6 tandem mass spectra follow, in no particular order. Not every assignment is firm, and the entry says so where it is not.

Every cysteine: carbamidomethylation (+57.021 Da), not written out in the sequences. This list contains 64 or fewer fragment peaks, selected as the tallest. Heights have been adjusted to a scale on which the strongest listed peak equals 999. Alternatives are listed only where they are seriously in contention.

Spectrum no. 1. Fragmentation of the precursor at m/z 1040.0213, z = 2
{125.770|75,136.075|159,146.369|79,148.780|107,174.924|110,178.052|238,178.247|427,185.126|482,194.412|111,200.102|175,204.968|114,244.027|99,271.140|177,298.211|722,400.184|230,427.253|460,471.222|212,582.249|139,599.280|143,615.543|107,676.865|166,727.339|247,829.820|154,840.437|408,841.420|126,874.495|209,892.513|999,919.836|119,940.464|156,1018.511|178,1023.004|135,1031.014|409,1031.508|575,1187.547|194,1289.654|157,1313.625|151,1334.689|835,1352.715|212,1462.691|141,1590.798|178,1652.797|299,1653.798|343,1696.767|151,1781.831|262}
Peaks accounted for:
  185.126 y1
  298.211 y2
  427.253 y3
  892.513 y7
  1352.715 y11
  676.865 y11++
  840.437 y14++
  940.464 y16++
  200.102 b2
  271.140 b3
  400.184 b4
  471.222 b5
  599.280 b6
  727.339 b7
  1187.547 b11
  1652.797 b15
  1781.831 b16
  874.495 y7-H2O
  1334.689 y11-H2O
  1590.798 y13-H2O
  582.249 b6-NH3
  1031.014 prec-H2O++
  1031.508 prec-NH3++
  1653.798 b15 13C
Interpretation: AQAEAQQPTFDALR[+10.0083]DELR[+10.0083], probability 99%
Error: -0.7 ppm | Bonds covered: 10 of 17 | Protein's organism: Homo sapiens | Order not fixed by the main ion series: A1-Q2, P8-D11, A12-D15

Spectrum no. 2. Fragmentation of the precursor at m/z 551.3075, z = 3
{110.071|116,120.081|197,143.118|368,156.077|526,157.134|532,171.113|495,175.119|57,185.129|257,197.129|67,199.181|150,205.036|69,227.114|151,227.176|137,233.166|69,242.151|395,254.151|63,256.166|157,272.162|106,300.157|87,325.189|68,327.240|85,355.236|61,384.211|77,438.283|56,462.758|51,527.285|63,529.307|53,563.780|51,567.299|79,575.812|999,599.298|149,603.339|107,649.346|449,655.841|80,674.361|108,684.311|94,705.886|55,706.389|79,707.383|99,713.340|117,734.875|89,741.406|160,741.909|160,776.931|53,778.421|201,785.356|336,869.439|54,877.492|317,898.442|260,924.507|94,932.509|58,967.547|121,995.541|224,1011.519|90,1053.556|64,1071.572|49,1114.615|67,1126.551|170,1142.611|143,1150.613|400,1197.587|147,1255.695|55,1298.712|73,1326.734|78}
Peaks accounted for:
  156.077 y1
  227.114 y2
  713.340 y7
  869.439 y8
  1053.556 y10
  527.285 y10++
  1150.613 y11
  575.812 y11++
  649.346 y12++
  705.886 y13++
  741.406 y14++
  776.931 y15++
  171.113 b2
  242.151 b3
  355.236 b4
  567.299 y11-NH3++
  143.118 a2
  327.240 a4
  157.134 int(AL-CO)
  185.129 int(AL)
  256.166 int(AAL)
  438.283 int(PALR)
  110.071 immonium H
  120.081 immonium F
  706.389 y13++ 13C
  741.909 y14++ 13C
Interpretation: VAALFPALRPGGFQAH, probability 99%
Error: +0.7 ppm | Bonds covered: 10 of 15 | Protein's organism: Homo sapiens | Order not fixed by the main ion series: A7-L8, P10-Q14

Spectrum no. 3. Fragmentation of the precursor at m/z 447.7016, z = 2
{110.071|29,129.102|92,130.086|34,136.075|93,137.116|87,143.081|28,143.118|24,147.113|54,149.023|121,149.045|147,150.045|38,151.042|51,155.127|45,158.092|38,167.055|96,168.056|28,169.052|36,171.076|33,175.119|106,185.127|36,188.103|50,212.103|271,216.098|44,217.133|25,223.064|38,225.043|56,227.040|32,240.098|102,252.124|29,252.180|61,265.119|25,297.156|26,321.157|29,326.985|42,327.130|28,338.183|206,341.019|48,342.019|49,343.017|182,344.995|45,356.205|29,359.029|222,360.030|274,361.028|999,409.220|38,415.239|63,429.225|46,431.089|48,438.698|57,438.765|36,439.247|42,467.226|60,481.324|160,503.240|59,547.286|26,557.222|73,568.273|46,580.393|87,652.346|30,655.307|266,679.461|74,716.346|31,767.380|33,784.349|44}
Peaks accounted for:
  175.119 y1
  338.183 y2
  467.226 y3
  568.273 y4
  655.307 y5
  240.098 b2
  327.130 b3
  557.222 b5
  158.092 y1-NH3
  321.157 y2-NH3
  212.103 a2
  438.698 prec-H2O++
  136.075 immonium Y
Interpretation: QE[-18.0106]STEYR, probability 65%

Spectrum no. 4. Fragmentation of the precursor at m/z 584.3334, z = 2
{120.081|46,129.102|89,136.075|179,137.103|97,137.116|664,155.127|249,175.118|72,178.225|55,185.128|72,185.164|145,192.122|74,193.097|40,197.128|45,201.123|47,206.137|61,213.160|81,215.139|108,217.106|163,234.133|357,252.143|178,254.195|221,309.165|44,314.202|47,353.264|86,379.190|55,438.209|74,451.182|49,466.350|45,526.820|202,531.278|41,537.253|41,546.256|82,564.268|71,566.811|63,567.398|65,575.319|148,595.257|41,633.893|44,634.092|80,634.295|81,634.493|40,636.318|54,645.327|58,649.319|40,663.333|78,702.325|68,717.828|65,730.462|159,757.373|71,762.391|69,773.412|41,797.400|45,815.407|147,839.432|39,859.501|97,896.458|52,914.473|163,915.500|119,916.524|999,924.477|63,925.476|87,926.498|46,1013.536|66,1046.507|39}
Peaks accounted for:
  155.127 y1
  254.195 y2
  353.264 y3
  466.350 y4
  567.398 y5
  730.462 y6
  859.501 y7
  916.524 y8
  526.820 y9++
  252.143 b2
  309.165 b3
  438.209 b4
  702.325 b6
  815.407 b7
  914.473 b8
  1013.536 b9
  137.116 y1-H2O
  234.133 b2-H2O
  797.400 b7-H2O
  896.458 b8-H2O
  185.164 int(LV-CO)
  197.128 int(TL-H2O)
  213.160 int(LV)
  215.139 int(TL)
  451.182 int(GEYT)
  136.075 immonium Y
Interpretation: DK[+8.0142]GEYTLVVK[+8.0142], probability 99%
Error: +0.4 ppm | Bonds covered: 9 of 9 | Protein's organism: Homo sapiens | Order not fixed by the main ion series: none

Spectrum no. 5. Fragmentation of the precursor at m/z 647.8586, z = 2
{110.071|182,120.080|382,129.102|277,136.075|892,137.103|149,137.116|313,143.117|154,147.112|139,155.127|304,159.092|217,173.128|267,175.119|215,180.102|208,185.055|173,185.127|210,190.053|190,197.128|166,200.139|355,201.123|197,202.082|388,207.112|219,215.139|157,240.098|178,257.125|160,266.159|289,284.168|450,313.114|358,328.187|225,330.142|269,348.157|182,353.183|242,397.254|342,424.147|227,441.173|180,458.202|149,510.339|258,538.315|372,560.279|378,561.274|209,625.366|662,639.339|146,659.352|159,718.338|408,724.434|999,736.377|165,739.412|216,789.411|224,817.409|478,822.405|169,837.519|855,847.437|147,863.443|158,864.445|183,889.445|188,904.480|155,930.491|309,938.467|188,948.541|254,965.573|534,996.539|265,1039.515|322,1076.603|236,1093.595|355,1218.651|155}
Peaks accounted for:
  155.127 y1
  284.168 y2
  397.254 y3
  510.339 y4
  625.366 y5
  724.434 y6
  837.519 y7
  965.573 y8
  202.082 b2
  330.142 b3
  458.202 b4
  137.116 y1-H2O
  266.159 y2-H2O
  948.541 y8-NH3
  1076.603 y9-NH3
  538.315 y9-H2O++
  185.055 b2-NH3
  313.114 b3-NH3
  441.173 b4-NH3
  639.339 prec-NH3++
  328.187 int(LVD)
Interpretation: SNQQLVDIIEK[+8.0142], probability 99%
Error: +0.5 ppm | Bonds covered: 9 of 10 | Protein's organism: Homo sapiens | Order not fixed by the main ion series: S1-N2

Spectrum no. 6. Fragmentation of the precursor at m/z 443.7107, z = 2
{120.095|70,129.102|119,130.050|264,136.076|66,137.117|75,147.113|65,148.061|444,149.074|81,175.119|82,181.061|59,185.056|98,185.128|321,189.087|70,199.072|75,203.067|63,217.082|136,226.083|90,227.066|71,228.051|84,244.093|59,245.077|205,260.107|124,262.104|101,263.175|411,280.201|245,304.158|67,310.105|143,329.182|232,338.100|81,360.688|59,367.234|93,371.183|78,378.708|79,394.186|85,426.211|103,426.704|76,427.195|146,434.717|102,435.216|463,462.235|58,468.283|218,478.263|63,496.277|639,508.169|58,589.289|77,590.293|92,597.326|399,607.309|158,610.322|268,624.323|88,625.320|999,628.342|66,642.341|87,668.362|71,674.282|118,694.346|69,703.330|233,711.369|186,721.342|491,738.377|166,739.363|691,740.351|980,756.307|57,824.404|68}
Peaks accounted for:
  148.061 y1
  262.104 y2
  280.201 b2
  367.234 b3
  496.277 b4
  625.320 b5
  739.363 b6
  130.050 y1-H2O
  244.093 y2-H2O
  245.077 y2-NH3
  756.307 y6-NH3
  263.175 b2-NH3
  478.263 b4-H2O
  607.309 b5-H2O
  304.158 b5-H2O++
  468.283 a4
  597.326 a5
  711.369 a6
  189.087 int(SE-CO)
  199.072 int(SE-H2O)
  217.082 int(SE)
Interpretation: LR[+10.0083]SEENE, probability 98%
Error: +0.1 ppm | Bonds covered: 5 of 6 | Protein's organism: Homo sapiens | Order not fixed by the main ion series: L1-R2

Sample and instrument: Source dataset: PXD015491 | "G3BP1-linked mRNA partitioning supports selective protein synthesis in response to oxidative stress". The sample was prepared from Homo sapiens. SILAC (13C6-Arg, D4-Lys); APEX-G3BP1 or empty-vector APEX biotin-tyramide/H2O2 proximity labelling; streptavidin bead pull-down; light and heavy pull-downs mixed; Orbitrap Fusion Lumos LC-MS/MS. Sample details: strain: PC-3; material: cells; extract: streptavidin pull-down of APEX-biotinylated proteins; silac mix: light empty-vector APEX control and heavy APEX-G3BP1. The protein sample was treated with trypsin for digestion. Peptides were fragmented with HCD and the spectra were recorded on Orbitrap Fusion Lumos.